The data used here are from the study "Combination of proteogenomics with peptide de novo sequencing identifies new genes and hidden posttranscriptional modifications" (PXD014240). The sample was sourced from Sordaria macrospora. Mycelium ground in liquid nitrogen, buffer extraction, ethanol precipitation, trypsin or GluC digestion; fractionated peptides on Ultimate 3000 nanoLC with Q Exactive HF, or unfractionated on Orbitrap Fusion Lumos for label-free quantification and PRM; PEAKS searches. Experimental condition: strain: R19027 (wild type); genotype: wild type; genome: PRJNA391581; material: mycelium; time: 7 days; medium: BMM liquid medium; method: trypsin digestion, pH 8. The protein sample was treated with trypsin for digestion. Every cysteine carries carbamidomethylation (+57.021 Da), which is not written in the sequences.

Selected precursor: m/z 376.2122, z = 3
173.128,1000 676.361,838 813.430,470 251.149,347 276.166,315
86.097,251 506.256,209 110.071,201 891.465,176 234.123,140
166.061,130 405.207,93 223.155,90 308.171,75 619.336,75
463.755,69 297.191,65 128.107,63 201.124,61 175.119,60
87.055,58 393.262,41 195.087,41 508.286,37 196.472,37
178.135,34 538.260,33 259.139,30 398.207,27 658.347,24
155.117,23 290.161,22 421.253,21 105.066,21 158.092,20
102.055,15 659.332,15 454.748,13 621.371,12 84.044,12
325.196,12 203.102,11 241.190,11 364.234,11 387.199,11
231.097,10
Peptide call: SILHGITETR
Posterior probability: 0.99
Also possible: none
Molecular formula: C48H83N15O16 | Theoretical neutral mass: 1125.6142 Da | Intensity explained: 75% | Bond coverage: 7 of 9 | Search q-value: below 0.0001 | Neutral mass: 1125.615 Da | Order taken from the database: S1-I2, L3-H4
Identified fragments: imm. E-H2O (84.044); imm. L/I (86.097); imm. E (102.055); imm. H (110.071); y1-NH3 (158.092); a2 (173.128); y1 (175.119); internal-HG (195.087); b2 (201.124); internal-TE-CO (203.102); internal-LH-CO (223.155); internal-TE (231.097); internal-LH (251.149); y2-NH3 (259.139); y2 (276.166); internal-LHG (308.171); internal-ILH (364.234); y3-H2O (387.199); y7-H2O(2+) (398.207); y3 (405.207); internal-ILHG (421.253); y8-H2O(2+) (454.748); y8(2+) (463.755); y4 (506.256); b5 (508.286); y5 (619.336); b6 (621.371); y6-H2O (658.347); y6-NH3 (659.332); y6 (676.361)